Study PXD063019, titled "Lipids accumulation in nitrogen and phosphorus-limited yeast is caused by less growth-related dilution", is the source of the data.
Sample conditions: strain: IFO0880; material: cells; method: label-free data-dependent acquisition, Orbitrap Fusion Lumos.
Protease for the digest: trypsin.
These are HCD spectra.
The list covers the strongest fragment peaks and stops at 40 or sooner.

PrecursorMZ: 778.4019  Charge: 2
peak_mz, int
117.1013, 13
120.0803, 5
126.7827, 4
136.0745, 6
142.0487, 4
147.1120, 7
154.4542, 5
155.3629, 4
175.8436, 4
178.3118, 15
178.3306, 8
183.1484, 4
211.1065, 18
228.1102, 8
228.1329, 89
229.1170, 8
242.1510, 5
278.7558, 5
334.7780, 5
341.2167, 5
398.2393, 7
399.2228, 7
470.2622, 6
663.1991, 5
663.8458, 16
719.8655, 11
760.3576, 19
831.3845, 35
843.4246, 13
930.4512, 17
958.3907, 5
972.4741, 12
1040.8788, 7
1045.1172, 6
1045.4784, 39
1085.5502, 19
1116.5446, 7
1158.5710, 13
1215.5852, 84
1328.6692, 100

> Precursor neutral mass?
1554.789 Da, from (m/z − 1.00728) × 2.

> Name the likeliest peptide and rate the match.
* VQIGLDVASSEFYK | confident

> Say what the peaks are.
120.08,imm. F
136.07,imm. Y
147.11,y1
211.11,b2-NH3
228.13,b2
229.12,internal-LD
242.15,internal-QI
341.22,b3
398.24,b4
399.22,internal-IGLD
719.87,y13-H2O++
831.38,y7
930.45,y8
1045.48,y9
1158.57,y10
1215.59,y11
1328.67,y12